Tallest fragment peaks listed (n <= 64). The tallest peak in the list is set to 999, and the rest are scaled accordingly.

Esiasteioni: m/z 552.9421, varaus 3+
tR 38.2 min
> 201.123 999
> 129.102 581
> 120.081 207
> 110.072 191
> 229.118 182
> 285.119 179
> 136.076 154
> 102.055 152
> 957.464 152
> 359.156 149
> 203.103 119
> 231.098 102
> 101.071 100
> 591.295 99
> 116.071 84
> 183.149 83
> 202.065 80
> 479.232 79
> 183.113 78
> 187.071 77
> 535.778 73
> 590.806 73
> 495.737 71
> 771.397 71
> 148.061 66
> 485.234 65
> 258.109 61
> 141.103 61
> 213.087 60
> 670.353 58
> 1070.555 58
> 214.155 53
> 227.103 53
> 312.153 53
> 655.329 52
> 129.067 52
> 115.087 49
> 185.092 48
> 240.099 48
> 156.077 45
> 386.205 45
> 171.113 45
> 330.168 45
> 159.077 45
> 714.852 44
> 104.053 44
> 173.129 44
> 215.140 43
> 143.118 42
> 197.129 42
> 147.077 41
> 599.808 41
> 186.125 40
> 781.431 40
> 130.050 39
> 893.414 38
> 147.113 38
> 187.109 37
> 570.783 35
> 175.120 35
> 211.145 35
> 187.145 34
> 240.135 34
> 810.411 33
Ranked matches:
1) DLTEQIGETGKSIHE	high, 99%
PTMs: none | Elemental formula: C69H113N19O28 | Precursor error: +2.5 ppm | Intensity explained: 64% | Backbone bonds with an ion: 10 of 14 | Observed mass: 1655.804 Da | Order not fixed by the main ion series: D1-L2, G7-E8, G10-K11, S12-I13
Ions assigned:
immonium Q 101.071
immonium E 102.055
immonium H 110.072
y(1)-H2O 130.050
int IG-CO 143.118
y(1) 148.061
int TG 159.077
int IG 171.113
int GK 186.125
int GE 187.071
int LT-CO 187.145
int LT-H2O 197.129
a(2) 201.123
int TE-CO 203.103
int TE-H2O 213.087
int LT 215.140
b(2) 229.118
int TE 231.098
int EQ-H2O 240.099
int EQ 258.109
y(2) 285.119
b(3)-H2O 312.153
b(3) 330.168
int TEQ 359.156
y(7)++ 386.205
y(9)++ 479.232
y(4) 485.234
y(10)++ 535.778
y(11)-H2O++ 590.806
y(11)-NH3++ 591.295
y(11)++ 599.808
y(12)-H2O++ 655.329
y(6) 670.353
y(13)++ 714.852
y(7) 771.397
y(9) 957.464
y(10) 1070.555

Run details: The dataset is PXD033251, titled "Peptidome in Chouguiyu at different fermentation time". Sample: Siniperca chuatsi. The sample: material: fermented fish (Chouguiyu); treatment: spontaneous fermentation; time: 8 days fermentation; extract: peptide extract (0.01 M HCl, ethanol deproteinised). Proteolytic digestion was not part of the sample preparation. Tandem mass spectra were obtained on Q Exactive HF by means of HCD fragmentation.